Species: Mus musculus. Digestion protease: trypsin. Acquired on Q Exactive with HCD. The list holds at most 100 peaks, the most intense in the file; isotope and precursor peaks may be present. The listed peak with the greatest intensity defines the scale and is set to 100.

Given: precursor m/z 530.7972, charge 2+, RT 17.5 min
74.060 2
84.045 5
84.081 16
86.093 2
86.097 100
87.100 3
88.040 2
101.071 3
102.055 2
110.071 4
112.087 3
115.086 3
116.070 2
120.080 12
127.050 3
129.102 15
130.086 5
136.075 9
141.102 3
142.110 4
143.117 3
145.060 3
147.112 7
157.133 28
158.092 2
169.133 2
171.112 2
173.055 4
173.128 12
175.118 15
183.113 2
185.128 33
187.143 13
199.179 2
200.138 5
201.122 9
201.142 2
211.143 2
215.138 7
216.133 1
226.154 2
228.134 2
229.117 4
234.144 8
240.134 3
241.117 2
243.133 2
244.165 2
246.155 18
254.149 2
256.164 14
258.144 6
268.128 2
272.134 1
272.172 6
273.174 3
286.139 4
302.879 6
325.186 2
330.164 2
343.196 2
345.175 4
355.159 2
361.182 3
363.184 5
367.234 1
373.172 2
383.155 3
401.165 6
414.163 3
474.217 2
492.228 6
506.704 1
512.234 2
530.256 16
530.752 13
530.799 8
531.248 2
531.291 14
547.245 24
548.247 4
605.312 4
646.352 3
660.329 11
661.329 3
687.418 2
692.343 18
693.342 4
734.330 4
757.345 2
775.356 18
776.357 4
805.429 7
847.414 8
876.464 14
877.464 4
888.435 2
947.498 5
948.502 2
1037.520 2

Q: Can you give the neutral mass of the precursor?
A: A neutral mass of 1059.580 Da follows from (m/z − 1.00728) × 2.

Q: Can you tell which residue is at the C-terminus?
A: It is lysine (K).

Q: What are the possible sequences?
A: {"LAALSIEESK": "almost certain, 99%"}

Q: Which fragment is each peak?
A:
  84.045 imm. E-18
  84.081 imm. K-17
  86.097 imm. L/I
  87.100 imm. L/I isotope
  102.055 imm. E
  129.102 y1-18
  130.086 y1-17
  147.112 y1
  157.133 a2
  173.128 int(LS-28)
  183.113 int(LS-18)
  185.128 b2
  201.122 int(LS)
  215.138 int(IE-28)
  216.133 y2-18
  234.144 y2
  243.133 int(IE)
  256.164 b3
  330.164 int(SIE)
  343.196 int(AALS)
  345.175 y3-18
  363.184 y3
  474.217 y4-18
  492.228 y4
  530.799 prec(2+)
  605.312 y5
  692.343 y6
  693.342 y6 isotope
  805.429 y7
  876.464 y8
  877.464 y8 isotope
  947.498 y9
  948.502 y9 isotope
Probable second peptide in the scan: DGEVLEDQR/2 at m/z 530.75, with b2 173.055, y1 175.118, b4 401.165, y4 547.245, y5 660.329, y7 888.435